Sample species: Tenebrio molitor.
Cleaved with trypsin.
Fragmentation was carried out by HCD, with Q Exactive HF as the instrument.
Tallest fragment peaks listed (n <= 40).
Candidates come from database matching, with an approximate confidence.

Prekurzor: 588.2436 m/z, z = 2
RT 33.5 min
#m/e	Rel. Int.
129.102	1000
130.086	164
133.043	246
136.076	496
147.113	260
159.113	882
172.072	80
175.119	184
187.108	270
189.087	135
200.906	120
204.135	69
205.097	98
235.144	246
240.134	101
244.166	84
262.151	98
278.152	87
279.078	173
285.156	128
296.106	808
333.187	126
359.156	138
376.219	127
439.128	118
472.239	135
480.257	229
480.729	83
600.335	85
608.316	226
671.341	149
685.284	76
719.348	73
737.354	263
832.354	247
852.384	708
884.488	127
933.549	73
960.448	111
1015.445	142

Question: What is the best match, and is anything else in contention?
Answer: C(cam)YDEQFASR [0.99]

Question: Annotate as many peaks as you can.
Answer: a2 at 296.106; y7 at 852.384; imm. Y at 136.076; y6 at 737.354; a1 at 133.043; y4 at 480.257; y5 at 608.316; y1 at 175.119; y8 at 1015.445; y3 at 333.187; b3 at 439.128; y2 at 262.151; y6-H2O at 719.348

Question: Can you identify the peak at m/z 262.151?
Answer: m/z: 262.151 | Ion: y2 | Description: the last 2 residues (SR), charge 1+

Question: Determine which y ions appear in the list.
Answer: y1, y2, y3, y4, y5, y6, y7 and y8.

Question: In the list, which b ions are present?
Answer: b3.